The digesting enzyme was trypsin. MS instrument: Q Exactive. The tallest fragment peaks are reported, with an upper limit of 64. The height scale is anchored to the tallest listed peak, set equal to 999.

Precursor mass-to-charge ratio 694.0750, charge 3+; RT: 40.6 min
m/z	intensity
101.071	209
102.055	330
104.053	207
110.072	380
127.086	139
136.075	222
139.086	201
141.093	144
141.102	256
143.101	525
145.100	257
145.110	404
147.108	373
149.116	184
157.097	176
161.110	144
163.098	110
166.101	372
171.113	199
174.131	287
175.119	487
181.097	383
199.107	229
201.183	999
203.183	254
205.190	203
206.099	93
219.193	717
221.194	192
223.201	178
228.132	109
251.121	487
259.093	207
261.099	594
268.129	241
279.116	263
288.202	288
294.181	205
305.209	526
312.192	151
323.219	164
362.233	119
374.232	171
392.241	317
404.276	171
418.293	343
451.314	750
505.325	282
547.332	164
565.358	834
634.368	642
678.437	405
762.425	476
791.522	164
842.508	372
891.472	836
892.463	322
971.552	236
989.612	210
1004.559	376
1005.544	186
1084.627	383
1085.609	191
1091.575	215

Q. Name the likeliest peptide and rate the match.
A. [iTRAQ8plex]-SLEQEISPTLINK[iTRAQ8plex]
Probability: 99%

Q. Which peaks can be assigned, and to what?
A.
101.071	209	immonium Q
102.055	330	immonium E
104.053	207	?
110.072	380	?
127.086	139	?
136.075	222	?
139.086	201	?
141.093	144	?
141.102	256	?
143.101	525	?
145.100	257	?
145.110	404	?
147.108	373	?
149.116	184	?
157.097	176	?
161.110	144	?
163.098	110	?
166.101	372	?
171.113	199	?
174.131	287	?
175.119	487	?
181.097	383	?
199.107	229	?
201.183	999	?
203.183	254	?
205.190	203	?
206.099	93	?
219.193	717	?
221.194	192	?
223.201	178	?
228.132	109	?
251.121	487	?
259.093	207	?
261.099	594	?
268.129	241	?
279.116	263	?
288.202	288	?
294.181	205	int(PTL-H2O)
305.209	526	cleaved tag
312.192	151	int(PTL)
323.219	164	?
362.233	119	?
374.232	171	?
392.241	317	b1
404.276	171	?
418.293	343	?
451.314	750	y1
505.325	282	b2
547.332	164	?
565.358	834	y2
634.368	642	b3
678.437	405	y3
762.425	476	b4
791.522	164	y4
842.508	372	?
891.472	836	b5
892.463	322	?
971.552	236	?
989.612	210	y6
1004.559	376	b6
1005.544	186	?
1084.627	383	?
1085.609	191	?
1091.575	215	b7

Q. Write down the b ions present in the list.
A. b1, b2, b3, b4, b5, b6 and b7.

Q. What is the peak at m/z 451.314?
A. Peak m/z 451.314 -> y1: the last residue (K), charge 1+.

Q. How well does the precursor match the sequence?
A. The m/z calculates to 694.0752, so the error is -0.3 ppm.